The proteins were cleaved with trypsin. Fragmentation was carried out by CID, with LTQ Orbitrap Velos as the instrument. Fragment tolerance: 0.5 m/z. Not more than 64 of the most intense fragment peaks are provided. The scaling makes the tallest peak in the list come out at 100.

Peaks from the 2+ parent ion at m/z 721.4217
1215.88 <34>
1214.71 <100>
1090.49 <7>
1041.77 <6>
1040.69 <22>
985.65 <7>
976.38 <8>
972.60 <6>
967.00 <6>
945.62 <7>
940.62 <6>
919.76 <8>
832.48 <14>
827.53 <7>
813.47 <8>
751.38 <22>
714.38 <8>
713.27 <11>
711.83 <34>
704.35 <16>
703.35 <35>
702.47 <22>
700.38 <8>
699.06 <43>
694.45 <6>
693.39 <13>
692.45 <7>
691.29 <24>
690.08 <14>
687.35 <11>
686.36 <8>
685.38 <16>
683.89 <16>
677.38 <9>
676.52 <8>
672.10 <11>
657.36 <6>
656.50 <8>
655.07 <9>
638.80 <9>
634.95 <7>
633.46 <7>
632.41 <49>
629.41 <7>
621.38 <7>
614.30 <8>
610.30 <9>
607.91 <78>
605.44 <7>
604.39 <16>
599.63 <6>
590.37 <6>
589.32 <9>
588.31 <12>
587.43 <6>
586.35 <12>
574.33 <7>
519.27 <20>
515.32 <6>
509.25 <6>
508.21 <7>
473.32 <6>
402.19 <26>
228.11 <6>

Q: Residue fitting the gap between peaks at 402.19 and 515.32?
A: Observed difference: 113.13. Matching residue: leucine or isoleucine (L/I). Residue mass: 113.08.

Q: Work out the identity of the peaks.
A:
  228.11 b2
  402.19 y4
  473.32 y9++
  515.32 y5
  586.35 y6
  587.43 y6 iso1
  607.91 y12++
  610.30 b6
  672.10 y13++
  685.38 y7
  686.36 y7 iso1
  832.48 y8
  945.62 y9
  1040.69 b10
  1041.77 b10 iso1
  1214.71 y12
  1215.88 y12 iso1

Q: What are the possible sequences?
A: VKPGDLFVAIPGTK (confident, 99%)

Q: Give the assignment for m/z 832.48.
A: The ion at m/z 832.48 is y8, corresponding to the last 8 residues (FVAIPGTK), charge 1+.